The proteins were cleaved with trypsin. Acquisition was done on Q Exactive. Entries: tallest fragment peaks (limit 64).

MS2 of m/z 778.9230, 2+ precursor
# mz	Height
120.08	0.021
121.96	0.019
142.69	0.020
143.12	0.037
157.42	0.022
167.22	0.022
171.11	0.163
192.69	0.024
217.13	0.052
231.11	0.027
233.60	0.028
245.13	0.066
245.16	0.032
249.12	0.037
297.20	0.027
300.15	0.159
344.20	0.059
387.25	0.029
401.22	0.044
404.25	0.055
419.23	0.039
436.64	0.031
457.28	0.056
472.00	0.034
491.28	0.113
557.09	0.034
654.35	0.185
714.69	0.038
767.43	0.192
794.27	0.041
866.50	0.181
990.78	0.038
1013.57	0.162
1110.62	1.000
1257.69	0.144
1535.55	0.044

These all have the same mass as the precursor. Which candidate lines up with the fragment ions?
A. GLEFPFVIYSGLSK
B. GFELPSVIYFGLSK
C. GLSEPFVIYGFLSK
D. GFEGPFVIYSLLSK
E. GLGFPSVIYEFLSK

The answer is A. Matching b and y ions: 10 for A, 3 for B, 1 for C, 0 for D and 1 for E.

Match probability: 0.99
Peak assignments: imm F at 120.08 | a2 at 143.12 | b2 at 171.11 | int FP-CO at 217.13 | int FP at 245.13 | b3 at 300.15 | int PFV at 344.20 | y4 at 404.25 | int PFVI at 457.28 | y5 at 491.28 | y6 at 654.35 | y7 at 767.43 | y8 at 866.50 | y9 at 1013.57 | y10 at 1110.62 | y11 at 1257.69